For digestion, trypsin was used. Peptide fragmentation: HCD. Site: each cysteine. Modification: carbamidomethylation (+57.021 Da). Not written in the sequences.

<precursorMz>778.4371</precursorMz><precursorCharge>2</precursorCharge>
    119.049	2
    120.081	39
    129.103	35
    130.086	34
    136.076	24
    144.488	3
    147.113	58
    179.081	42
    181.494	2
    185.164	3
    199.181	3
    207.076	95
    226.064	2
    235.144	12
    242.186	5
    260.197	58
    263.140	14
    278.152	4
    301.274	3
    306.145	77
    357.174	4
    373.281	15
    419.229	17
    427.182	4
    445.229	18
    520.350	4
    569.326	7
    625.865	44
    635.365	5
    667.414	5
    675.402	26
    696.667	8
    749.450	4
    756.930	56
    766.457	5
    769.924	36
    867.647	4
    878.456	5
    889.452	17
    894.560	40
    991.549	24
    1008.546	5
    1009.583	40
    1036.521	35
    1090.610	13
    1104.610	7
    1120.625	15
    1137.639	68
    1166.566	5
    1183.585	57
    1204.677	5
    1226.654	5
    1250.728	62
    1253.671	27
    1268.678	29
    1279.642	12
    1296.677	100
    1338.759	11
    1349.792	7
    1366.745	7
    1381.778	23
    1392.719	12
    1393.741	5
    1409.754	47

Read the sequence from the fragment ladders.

Precursor at m/z 778.4371 and 2+, hence neutral mass 1554.860 Da.

We read the y series from the C-terminus, starting from water plus a proton (19.018):
y1 147.113: +128.095 = K
y2 260.197: +113.084 = L/I
y3 373.281: +113.084 = L/I
y4 520.350: +147.069 = F
y5 667.414: +147.064 = F
y7 894.560: +227.146 = a gap consistent with A + R, or K + V, or L/I + N, or Q + V
y8 1009.583: +115.023 = D
y9 1137.639: +128.056 = Q
y10 1250.728: +113.089 = L/I
y11 1349.792: +99.064 = V
Intact peptide (MH+) less the final y ion: 206.07 = Y with the terminal +43.01

b series from the N-terminal end, starting value H+ (1.007):
b1 207.076: +206.069 = Y with the terminal +43.01
b2 306.145: +99.069 = V
b3 419.229: +113.084 = L/I
b? 889.452: +470.223 = residues left unassigned
b? 1036.521: +147.069 = F
b? 1183.585: +147.064 = F
b? 1296.677: +113.092 = L/I
b? 1409.754: +113.077 = L/I
Mass difference, last b ion to MH+ minus H2O: 128.10 = K

Sequence with mass gaps: (carb)-YVLQD{227.146}FFLLK. Read L as L or I.

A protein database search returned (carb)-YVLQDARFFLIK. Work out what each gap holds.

227.146: AR, 227.138 by calculation
The peptide's calculated mass is 1554.856 Da.

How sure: high, 99%
Explained peaks:
F immonium 120.081
y1-H2O 129.103
y1-NH3 130.086
Y immonium 136.076
y1 147.113
a1 179.081
b1 207.076
y2-H2O 242.186
y2 260.197
a2 278.152
b2 306.145
int(LQD) 357.174
y3 373.281
b3 419.229
b7²⁺ 445.229
y4 520.350
y9²⁺ 569.326
y10²⁺ 625.865
y5 667.414
y11²⁺ 675.402
parent-NH3²⁺ 769.924
b7 889.452
y7 894.560
y8 1009.583
b8 1036.521
y9-NH3 1120.625
y9 1137.639
b9-NH3 1166.566
b9 1183.585
y10 1250.728
a10 1268.678
b10-NH3 1279.642
b10 1296.677
y11 1349.792
b11-NH3 1392.719
b11 1409.754